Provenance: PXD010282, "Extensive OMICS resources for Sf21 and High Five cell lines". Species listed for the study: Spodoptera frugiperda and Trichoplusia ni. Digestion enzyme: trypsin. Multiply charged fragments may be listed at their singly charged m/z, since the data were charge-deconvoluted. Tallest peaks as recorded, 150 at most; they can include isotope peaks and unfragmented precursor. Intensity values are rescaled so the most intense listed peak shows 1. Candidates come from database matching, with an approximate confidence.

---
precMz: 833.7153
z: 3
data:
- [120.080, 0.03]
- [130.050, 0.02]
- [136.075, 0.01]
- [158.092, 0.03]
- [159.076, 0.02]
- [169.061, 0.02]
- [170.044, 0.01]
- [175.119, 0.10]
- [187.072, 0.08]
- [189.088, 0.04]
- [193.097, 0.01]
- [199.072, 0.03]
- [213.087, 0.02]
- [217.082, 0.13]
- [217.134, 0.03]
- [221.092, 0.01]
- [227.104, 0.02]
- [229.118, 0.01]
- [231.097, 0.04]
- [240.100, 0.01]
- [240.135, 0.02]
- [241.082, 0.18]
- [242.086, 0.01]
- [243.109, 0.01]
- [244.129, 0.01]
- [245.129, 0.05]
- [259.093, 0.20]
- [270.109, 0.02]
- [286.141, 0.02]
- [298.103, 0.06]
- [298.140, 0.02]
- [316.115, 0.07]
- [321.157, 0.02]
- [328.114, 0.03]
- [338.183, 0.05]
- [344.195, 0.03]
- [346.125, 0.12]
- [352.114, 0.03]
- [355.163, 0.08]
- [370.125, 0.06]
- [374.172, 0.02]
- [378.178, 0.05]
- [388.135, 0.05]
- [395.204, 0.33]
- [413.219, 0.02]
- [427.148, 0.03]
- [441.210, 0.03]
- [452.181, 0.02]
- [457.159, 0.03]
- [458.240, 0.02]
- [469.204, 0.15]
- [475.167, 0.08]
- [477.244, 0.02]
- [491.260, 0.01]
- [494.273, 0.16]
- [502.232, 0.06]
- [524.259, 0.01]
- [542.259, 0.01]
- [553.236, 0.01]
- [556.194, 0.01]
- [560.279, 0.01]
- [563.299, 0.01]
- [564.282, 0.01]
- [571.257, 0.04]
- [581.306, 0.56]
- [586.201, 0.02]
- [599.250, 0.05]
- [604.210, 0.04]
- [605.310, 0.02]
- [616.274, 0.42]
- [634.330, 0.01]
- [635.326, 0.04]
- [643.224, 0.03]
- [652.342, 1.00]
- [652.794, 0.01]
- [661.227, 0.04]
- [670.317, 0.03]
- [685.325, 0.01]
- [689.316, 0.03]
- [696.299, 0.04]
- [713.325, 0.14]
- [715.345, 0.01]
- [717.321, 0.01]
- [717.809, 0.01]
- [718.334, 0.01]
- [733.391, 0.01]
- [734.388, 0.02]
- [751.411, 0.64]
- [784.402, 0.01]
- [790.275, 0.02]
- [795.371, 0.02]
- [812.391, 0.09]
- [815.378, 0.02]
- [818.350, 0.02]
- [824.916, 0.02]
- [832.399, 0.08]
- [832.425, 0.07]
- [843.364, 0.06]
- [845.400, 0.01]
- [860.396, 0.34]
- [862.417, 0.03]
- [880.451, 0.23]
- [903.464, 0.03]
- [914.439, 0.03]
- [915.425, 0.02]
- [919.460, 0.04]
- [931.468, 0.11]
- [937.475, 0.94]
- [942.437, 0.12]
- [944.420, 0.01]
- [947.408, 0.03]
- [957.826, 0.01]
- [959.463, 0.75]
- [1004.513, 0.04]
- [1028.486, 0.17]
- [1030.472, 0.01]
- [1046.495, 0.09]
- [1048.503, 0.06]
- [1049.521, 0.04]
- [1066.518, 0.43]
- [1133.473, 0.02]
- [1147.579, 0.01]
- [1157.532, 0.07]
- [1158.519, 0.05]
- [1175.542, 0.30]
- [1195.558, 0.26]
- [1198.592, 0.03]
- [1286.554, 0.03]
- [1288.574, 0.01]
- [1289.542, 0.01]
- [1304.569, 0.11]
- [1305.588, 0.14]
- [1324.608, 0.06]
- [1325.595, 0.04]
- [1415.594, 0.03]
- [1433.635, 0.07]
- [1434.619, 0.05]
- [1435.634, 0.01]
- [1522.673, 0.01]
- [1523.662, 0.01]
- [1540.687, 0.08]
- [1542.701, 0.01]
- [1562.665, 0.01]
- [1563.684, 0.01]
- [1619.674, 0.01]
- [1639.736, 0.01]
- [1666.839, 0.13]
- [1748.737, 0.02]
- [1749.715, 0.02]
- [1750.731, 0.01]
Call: FPEQNPFVSEEEEGEVASVGYR
Confidence: 95%
Molecular formula: C110H159N27O40 | Calculated monoisotopic mass: 2498.1238 Da | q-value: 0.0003 | Source protein: Eukaryotic translation initiation factor 3 subunit D (LOC113492047, A0A7E5VA16) | Location: 335-356 | Observed mass: 2498.124 Da
Matched peaks:
120.080  imm(F)
136.075  imm(Y)
158.092  y1-NH3
159.076  int(AS)
169.061  int(EG-H2O)
175.119  y1
187.072  int(EG)
189.088  int(SE-CO)
193.097  int(GY-CO)
199.072  int(SE-H2O)
217.082  int(SE)
217.134  a2
221.092  int(GY)
227.104  int(PE)
229.118  int(EV)
231.097  int(EE-CO)
241.082  int(EE-H2O)
242.086  int(EE-H2O) isotope
243.109  int(QN)
244.129  int(SVG)
245.129  b2
259.093  int(EE)
286.141  int(GEV)
298.103  int(EEG-H2O)
316.115  int(EEG)
321.157  y2-NH3
328.114  int(SEE-H2O)
338.183  y2
344.195  int(PFV)
346.125  int(SEE)
355.163  int(PEQ)
370.125  int(EEE-H2O)
374.172  b3
378.178  y3-NH3
388.135  int(EEE)
395.204  y3
458.240  int(NPFV)
469.204  int(PEQN)
475.167  int(SEEE)
477.244  y4-NH3
494.273  y4
502.232  b4
563.299  y5-H2O
564.282  y5-NH3
581.306  y5
599.250  b5-NH3
616.274  b5
634.330  y6-H2O
652.342  y6
689.316  int(PFVSEE)
696.299  b6-NH3
713.325  b6
734.388  y7-NH3
751.411  y7
832.399  a7
843.364  b7-NH3
860.396  b7
880.451  y8
919.460  y9-H2O
931.468  a8
937.475  y9
942.437  y17++
959.463  b8
1028.486  b9-H2O
1046.495  b9
1048.503  y10-H2O
1066.518  y10
1157.532  b10-H2O
1158.519  b10-NH3
1175.542  b10
1195.558  y11
1304.569  b11
1324.608  y12
1433.635  b12
1522.673  y14-H2O
1540.687  y14
1562.665  b13
1619.674  b14
1639.736  y15
1748.737  b15